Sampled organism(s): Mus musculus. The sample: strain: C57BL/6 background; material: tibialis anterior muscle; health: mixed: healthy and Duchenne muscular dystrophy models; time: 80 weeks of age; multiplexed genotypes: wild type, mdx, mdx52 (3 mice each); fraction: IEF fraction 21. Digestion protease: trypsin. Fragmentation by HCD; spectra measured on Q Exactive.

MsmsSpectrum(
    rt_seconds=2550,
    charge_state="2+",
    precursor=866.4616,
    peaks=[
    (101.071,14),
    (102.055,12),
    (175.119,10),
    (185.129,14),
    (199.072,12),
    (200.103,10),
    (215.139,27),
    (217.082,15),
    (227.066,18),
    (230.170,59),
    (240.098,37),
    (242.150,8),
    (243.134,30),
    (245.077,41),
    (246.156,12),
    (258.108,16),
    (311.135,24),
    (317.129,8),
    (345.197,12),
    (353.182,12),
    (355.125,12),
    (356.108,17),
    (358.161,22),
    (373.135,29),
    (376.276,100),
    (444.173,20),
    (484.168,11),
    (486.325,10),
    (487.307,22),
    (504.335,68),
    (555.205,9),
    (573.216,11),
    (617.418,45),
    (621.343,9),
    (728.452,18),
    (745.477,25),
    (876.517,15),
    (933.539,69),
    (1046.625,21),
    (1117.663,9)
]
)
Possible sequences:
- IEDEQALGMQLQK[+229.1629] | 0.99
PTMs: a TMT 6/10/11-plex tag on K13
Formula: C71[13C]4H127N18[15N]O25S
Theoretical neutral mass: 1730.9076 Da
Precursor error: +0.6 ppm
Intensity explained: 85%
Stretches of unproven order: I1-E2, E4-Q5
Marked peaks: y1 376.276 | y2 504.335 | y3 617.418 | y4 745.477 | y5 876.517 | y6 933.539 | y7 1046.625 | y8 1117.663 | b2 243.134 | b3 358.161 | y2-H2O 486.325 | y2-NH3 487.307 | y4-NH3 728.452 | a2 215.139 | internal AL 185.129 | internal QA 200.103 | internal ED-CO 217.082 | internal ED-H2O 227.066 | internal EQ-H2O 240.098 | internal QL 242.150 | internal ED 245.077 | internal EQ 258.108 | internal GMQ 317.129 | internal DEQ-H2O 355.125 | internal DEQ 373.135 | internal DEQA 444.173 | imm Q 101.071 | imm E 102.055 | tag ion 230.170